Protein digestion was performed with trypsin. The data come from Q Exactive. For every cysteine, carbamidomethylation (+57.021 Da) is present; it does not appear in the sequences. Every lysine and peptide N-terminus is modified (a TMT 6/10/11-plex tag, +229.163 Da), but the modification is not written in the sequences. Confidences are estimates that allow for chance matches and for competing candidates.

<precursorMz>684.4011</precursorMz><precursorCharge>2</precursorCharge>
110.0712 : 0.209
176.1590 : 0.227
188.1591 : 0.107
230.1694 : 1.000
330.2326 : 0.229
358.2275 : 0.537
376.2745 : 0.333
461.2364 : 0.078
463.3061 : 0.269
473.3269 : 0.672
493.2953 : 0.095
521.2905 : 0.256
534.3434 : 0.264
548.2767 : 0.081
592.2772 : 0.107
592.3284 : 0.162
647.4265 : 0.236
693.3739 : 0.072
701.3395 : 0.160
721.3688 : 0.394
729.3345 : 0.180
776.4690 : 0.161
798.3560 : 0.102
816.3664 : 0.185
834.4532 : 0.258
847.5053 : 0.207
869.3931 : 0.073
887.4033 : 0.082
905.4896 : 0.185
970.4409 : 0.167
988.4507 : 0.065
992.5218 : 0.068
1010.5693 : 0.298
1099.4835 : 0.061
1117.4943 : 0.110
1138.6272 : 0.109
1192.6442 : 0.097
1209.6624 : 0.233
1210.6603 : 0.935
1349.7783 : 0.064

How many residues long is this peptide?
8 residues long.

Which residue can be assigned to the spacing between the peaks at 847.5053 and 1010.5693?
It works out to 163.0640, which fits tyrosine (Y) (residue mass 163.0633).

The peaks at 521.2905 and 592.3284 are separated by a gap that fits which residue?
The gap equals 71.0379 and corresponds to alanine (A), which has a residue mass of 71.0371.

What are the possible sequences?
QYAELASK
Assignment confidence: very high, 99%

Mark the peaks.
whole tag at 230.1694, a1 at 330.2326, b1 at 358.2275, y1 at 376.2745, y2 at 463.3061, a2 at 493.2953, b2 at 521.2905, y3 at 534.3434, b3 at 592.3284, y4 at 647.4265, a4 at 693.3739, b4 at 721.3688, y5 at 776.4690, b5 at 834.4532, y6 at 847.5053, b6 at 905.4896, b7 at 992.5218, y7 at 1010.5693

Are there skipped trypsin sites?
It has none.